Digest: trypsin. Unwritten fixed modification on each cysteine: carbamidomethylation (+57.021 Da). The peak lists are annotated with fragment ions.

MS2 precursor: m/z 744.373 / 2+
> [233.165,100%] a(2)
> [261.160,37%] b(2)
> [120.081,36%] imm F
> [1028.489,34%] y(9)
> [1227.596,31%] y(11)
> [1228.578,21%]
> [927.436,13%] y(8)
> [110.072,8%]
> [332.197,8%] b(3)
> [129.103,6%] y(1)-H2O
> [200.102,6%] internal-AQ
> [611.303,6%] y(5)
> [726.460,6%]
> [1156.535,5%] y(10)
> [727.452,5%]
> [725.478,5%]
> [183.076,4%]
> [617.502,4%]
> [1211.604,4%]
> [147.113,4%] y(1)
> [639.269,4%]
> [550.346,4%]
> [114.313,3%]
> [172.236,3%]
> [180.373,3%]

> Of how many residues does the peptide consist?
It has 13 residues.

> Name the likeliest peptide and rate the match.
FIAQTTNTSYVDK
Confidence: firm, 99%